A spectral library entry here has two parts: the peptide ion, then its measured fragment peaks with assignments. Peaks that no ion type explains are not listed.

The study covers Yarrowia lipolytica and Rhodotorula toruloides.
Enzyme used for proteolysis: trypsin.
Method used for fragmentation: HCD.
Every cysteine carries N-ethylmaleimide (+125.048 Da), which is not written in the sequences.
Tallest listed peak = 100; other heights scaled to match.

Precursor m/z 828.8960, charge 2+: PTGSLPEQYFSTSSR
171.11	5	a2
175.12	2	y1
199.11	5	b2
238.12	5	b3-H2O
256.13	3	b3
325.15	7	b4-H2O
343.16	13	b4
428.25	10	a5
438.24	9	b5-H2O
456.24	8	b5
537.26	3	y5
601.28	9	y10++
684.33	5	y6
847.40	5	y7
975.46	6	y8
1201.55	100	y10
1314.62	7	y11
1401.66	3	y12
1458.69	9	y13
1559.76	5	y14
ID confidence: 99%

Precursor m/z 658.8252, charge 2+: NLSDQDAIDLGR
175.12	4	y1
187.07	1	internal-DA
200.14	62	a2
211.11	3	b2-NH3
228.13	25	b2
232.14	7	y2
244.09	2	internal-DQ
315.17	5	b3
345.22	13	y3
430.19	2	b4
446.16	2	internal-SDQD
460.25	17	y4
558.26	2	b5
573.34	13	y5
644.37	16	y6
649.82	7	parent-H2O++
727.30	3	b7-NH3
759.40	19	y7
870.43	7	y8-NH3
887.46	20	y8
1002.48	27	y9
1071.50	4	y10-H2O
1089.52	100	y10
ID confidence: 99%

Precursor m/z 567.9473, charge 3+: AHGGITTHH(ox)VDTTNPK
110.07	17	imm(H)
129.10	4	y1-H2O
147.11	3	y1
181.11	14	a2
209.10	61	b2
226.16	5	y2-H2O
244.17	30	y2
266.12	7	b3
329.18	1	internal-GGIT
341.18	3	y3-NH3
358.21	4	y3
379.19	6	b8-H2O++
388.20	4	b8++
436.23	6	b5
455.72	2	b9-H2O++
459.26	3	y4
464.72	10	b9++
514.26	3	b10++
519.27	3	b6-H2O
523.75	3	y9-H2O++
532.76	19	y9++
537.28	3	b6
544.27	51	y15+++
560.30	9	y5
561.95	26	parent-H2O+++
571.77	5	b11++
574.28	2	y10-H2O++
583.28	13	y10++
613.29	3	b12-H2O++
620.31	5	b7-H2O
624.80	3	y11-H2O++
633.81	12	y11++
638.33	5	b7
663.81	3	b13-H2O++
675.33	9	y6
709.85	1	y13-H2O++
718.86	8	y13++
720.84	4	b14-H2O++
729.85	7	b14++
738.36	11	y14-H2O++
747.37	100	y14++
774.40	13	y7
815.90	2	y15++
910.42	17	b9-H2O
927.45	14	y8
1064.51	6	y9
1165.56	4	y10
1266.61	2	y11
ID confidence: 90%

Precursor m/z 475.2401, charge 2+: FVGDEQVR
120.08	36	imm(F)
175.12	3	y1
219.15	50	a2
247.14	9	b2
401.71	2	y7++
402.25	3	y3
531.29	13	y4
646.32	4	y5
686.31	1	y6-NH3
703.34	100	y6
802.40	12	y7
ID confidence: 99%

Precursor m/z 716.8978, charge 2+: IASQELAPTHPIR
110.07	5	imm(H)
157.13	7	a2
175.12	12	y1
185.13	9	b2
216.10	9	internal-SQ
345.14	7	internal-SQE
385.26	24	y3
400.22	4	b4
416.18	8	internal-ASQE
458.23	5	internal-SQEL
511.25	5	b5-H2O
522.31	5	y4
529.26	20	b5
572.81	6	y10-NH3++
606.33	5	y5-NH3
615.83	6	y11-H2O++
624.34	5	b6-H2O
624.84	23	y11++
642.35	3	b6
660.36	11	y12++
695.36	3	b7-H2O
703.38	4	y6-NH3
707.88	14	parent-H2O++
713.38	6	b7
720.42	100	y6
791.45	63	y7
792.44	13	b8-H2O
904.54	44	y8
1033.58	30	y9
1048.55	9	b10
1161.63	6	y10
1248.68	14	y11
1319.73	5	y12
ID confidence: 99%